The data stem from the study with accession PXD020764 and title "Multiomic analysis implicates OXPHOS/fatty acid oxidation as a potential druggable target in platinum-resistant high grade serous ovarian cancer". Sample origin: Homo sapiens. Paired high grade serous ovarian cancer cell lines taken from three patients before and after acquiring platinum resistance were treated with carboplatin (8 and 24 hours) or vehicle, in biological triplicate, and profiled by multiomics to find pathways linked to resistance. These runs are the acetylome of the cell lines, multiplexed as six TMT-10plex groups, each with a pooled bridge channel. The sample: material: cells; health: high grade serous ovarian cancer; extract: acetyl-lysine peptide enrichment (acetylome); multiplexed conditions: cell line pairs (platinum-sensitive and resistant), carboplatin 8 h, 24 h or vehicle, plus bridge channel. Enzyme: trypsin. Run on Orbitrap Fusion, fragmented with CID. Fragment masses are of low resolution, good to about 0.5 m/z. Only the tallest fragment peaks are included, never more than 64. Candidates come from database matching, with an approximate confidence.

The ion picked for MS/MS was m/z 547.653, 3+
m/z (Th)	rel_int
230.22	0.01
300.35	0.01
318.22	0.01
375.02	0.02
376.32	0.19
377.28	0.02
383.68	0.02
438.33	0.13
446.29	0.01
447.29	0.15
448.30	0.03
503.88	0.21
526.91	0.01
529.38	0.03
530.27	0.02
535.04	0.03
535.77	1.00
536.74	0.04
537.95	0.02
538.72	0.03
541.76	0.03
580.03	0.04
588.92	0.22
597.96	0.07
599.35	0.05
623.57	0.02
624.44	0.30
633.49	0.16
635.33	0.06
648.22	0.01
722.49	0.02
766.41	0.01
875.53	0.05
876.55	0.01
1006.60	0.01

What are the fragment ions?
ion	m/z
y1	376.32
y2	447.29
y4	635.33
y5	766.41
b2	448.30
b6	875.53
b6²⁺	438.33
b7	1006.60
b7²⁺	503.88
b10²⁺	633.49
b10-H2O²⁺	624.44
b9-H2O²⁺ or y9-NH3²⁺	588.92
parent-H2O³⁺	541.76
y1 iso1	377.28
b6 iso1	876.55

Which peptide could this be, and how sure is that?
[TMT6plex]-AFSIGK[Acetyl]MSTAK[TMT6plex]
Probability correct: 0.99